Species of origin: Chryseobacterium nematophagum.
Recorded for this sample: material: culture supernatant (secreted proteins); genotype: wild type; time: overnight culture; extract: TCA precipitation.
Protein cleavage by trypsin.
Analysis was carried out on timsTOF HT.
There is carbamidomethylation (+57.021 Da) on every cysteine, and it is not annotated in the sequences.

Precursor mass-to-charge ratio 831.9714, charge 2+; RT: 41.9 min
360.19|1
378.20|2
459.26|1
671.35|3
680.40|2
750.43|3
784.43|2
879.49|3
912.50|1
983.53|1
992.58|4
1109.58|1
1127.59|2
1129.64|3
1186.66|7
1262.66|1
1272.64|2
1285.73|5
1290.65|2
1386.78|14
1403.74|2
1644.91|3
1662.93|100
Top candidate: YITVGHLQAGSYLLK (confident)
Formula: C78H123N19O21; Theoretical neutral mass: 1661.9141 Da; Error: +8.5 ppm; Share of listed intensity explained: 98%; Bonds covered: 12 of 14; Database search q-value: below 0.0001; Source protein: T9SS C-terminal target domain-containing protein (D1632_14110, A0A3M7L9R1); Position in protein: 599-613; Protein's organism: Chryseobacterium nematophagum; Observed mass: 1661.928 Da; Residues the ladder does not order: G10-S11, L14-K15
Assignments:
y6+	680.40
y8+	879.49
y9+	992.58
y10+	1129.64
y11+	1186.66
y12+	1285.73
y13+	1386.78
y14++	750.43
b3+	378.20
b6+	671.35
b7+	784.43
b8+	912.50
b9+	983.53
b11+	1127.59
b12+	1290.65
b13+	1403.74
b3-H2O+	360.19
b4-H2O+	459.26
b11-H2O+	1109.58
b12-H2O+	1272.64
a12+	1262.66
p+	1662.93